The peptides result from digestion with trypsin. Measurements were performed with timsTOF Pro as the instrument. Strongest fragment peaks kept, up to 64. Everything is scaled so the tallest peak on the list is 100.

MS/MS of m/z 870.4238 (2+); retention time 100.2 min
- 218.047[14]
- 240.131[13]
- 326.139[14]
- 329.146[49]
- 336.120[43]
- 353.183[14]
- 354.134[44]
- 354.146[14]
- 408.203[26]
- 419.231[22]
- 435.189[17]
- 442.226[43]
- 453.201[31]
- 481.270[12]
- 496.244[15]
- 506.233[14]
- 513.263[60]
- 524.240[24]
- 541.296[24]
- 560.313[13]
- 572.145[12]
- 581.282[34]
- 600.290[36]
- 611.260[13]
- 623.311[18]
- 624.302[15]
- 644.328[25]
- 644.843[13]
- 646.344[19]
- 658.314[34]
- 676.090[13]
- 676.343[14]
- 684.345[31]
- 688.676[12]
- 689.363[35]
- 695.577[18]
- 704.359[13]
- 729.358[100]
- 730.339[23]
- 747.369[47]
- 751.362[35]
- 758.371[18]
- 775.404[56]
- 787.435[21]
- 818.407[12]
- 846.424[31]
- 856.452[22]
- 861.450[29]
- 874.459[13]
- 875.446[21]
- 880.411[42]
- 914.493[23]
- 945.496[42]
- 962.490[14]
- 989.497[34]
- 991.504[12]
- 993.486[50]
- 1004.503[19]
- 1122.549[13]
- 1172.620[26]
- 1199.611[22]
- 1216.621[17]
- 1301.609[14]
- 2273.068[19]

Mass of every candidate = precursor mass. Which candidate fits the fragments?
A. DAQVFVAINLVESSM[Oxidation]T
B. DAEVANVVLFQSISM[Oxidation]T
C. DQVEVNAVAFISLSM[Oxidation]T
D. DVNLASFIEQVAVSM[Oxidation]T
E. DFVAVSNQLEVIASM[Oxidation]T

Option D.

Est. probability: 0.99
Peak identities:
354.134: y3
453.201: y4
524.240: y5
623.311: y6
751.362: y7
880.411: y8
993.486: y9
329.146: b3
442.226: b4
513.263: b5
600.290: b6
747.369: b7
989.497: b9
1216.621: b11
336.120: y3-H2O
435.189: y4-H2O
506.233: y5-H2O
1122.549: y10-H2O
496.244: b5-NH3
729.358: b7-H2O
730.339: b7-NH3
1199.611: b11-NH3
419.231: internal LASF